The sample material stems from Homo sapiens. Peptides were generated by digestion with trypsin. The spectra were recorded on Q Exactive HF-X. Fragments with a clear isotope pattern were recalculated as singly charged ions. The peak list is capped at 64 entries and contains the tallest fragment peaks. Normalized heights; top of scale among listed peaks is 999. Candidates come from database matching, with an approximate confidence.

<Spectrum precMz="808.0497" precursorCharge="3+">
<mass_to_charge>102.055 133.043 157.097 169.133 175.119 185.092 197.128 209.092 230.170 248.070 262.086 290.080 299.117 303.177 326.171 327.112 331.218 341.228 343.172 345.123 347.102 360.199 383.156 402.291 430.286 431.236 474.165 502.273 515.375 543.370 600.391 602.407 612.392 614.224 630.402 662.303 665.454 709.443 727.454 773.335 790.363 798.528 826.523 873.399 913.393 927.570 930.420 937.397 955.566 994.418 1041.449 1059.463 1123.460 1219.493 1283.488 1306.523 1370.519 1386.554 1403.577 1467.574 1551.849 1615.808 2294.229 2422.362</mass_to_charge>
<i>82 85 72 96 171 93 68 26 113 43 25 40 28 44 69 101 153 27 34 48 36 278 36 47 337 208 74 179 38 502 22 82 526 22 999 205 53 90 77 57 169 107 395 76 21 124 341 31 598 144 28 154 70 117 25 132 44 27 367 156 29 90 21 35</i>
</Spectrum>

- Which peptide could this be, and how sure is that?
  (tmt)-TVLSPVEPSC(cam)EGM(ox)QC(cam)AAGQR
Match probability: 0.99

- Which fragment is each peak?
  E immonium = 102.055 | C(cam) immonium = 133.043 | internal SP-CO = 157.097 | internal PV-CO = 169.133 | y1 = 175.119 | internal SP = 185.092 | internal PV = 197.128 | intact tag = 230.170 | internal SC(cam) = 248.070 | internal C(cam)E-CO = 262.086 | internal C(cam)E = 290.080 | y2 = 303.177 | internal PVE = 326.171 | internal PSC(cam)-H2O = 327.112 | b1 = 331.218 | y3-NH3 = 343.172 | internal PSC(cam) = 345.123 | internal C(cam)EG = 347.102 | y3 = 360.199 | a2 = 402.291 | b2 = 430.286 | y4 = 431.236 | internal EPSC(cam) = 474.165 | y5 = 502.273 | a3 = 515.375 | b3 = 543.370 | a4 = 602.407 | b4-H2O = 612.392 | b4 = 630.402 | y6 = 662.303 | b5-H2O = 709.443 | b5 = 727.454 | y7-NH3 = 773.335 | y7 = 790.363 | a6 = 798.528 | b6 = 826.523 | y8-CH4SO = 873.399 | a7 = 927.570 | y9-CH4SO = 930.420 | y8 = 937.397 | b7 = 955.566 | y9 = 994.418 | y10-CH4SO = 1059.463 | y10 = 1123.460 | y11-CH4SO = 1219.493 | y11 = 1283.488 | y12-CH4SO = 1306.523 | y12 = 1370.519 | y13-CH4SO = 1403.577 | y13 = 1467.574

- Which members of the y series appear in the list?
  y1, y2, y3, y4, y5, y6, y7, y8, y9, y10, y11, y12 and y13.

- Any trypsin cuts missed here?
  No missed cleavages.

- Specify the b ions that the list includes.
  b1, b2, b3, b4, b5, b6 and b7.